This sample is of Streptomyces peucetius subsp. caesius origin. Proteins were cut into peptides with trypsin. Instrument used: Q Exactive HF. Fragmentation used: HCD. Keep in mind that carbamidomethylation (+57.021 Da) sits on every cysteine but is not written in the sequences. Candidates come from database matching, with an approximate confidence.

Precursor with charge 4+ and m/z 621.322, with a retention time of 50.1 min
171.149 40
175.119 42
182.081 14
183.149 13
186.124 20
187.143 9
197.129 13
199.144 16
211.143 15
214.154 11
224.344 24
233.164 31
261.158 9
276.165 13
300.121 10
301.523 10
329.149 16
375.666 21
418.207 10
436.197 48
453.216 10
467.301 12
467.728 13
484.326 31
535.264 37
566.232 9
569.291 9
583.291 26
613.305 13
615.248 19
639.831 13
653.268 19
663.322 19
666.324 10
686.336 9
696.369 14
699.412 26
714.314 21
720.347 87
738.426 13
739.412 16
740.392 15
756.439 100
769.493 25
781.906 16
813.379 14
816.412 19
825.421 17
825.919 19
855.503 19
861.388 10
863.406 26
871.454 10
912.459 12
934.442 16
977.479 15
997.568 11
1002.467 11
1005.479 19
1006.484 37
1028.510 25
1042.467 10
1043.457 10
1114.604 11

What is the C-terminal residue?
The residue is arginine (R).

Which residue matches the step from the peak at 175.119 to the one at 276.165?
Delta = 101.046; match: threonine (T) (residue mass 101.048).

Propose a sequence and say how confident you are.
{"FLDAGDRGPVHLLGNSLGGAVCTR": "confident, 99%"}

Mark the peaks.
{"y1+": 175.119, "a2+": 233.164, "b2+": 261.158, "y2+": 276.165, "y3+": 436.197, "y4+": 535.264, "b11++": 583.291, "b12++": 639.831, "y6+": 663.322, "b13++": 696.369, "y7+": 720.347, "b15++": 781.906, "y8-NH3+": 816.412, "b16++": 825.421, "b16++ 13C": 825.919, "b10+": 1028.510}
Apparently also in the isolation window: MRYDSPLAAVGNTPLVR (3+, m/z 620.67): y4+ 484.326, b5+ 653.268, y6+ 699.412, y7+ 756.439, y8+ 855.503, b7+ 863.406, b8+ 934.442, b9+ 1005.479